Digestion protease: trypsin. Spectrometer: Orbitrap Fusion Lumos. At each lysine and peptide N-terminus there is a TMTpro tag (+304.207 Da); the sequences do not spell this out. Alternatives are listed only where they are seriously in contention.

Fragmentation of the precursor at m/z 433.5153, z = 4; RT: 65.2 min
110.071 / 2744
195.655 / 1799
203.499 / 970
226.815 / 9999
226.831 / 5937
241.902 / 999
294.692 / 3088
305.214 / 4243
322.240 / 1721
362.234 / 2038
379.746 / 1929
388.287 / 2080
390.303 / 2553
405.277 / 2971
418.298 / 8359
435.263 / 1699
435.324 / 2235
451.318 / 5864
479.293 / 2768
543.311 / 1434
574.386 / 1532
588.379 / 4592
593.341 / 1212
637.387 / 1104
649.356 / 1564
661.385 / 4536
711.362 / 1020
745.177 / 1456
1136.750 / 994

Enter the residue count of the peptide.
Number of residues: 10.

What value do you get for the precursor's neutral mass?
The value is 1730.032 Da, the product of (m/z − 1.00728) and 4.

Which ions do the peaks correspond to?
110.071,immonium H
294.692,y2++
305.214,intact tag
379.746,y4++
390.303,a1
418.298,b1
435.263,y5-NH3++
451.318,y1
479.293,y6++
588.379,y2
661.385,b3

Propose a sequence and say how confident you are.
{"IQDLAQGIHK": 0.99}

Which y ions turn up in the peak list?
y1, y2, y4 and y6.

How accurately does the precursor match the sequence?
The error is -0.9 ppm relative to the theoretical m/z of 433.5157.

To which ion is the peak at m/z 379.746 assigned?
m/z 379.746 is identified as y4++, representing the last 4 residues (GIHK), charge 2+.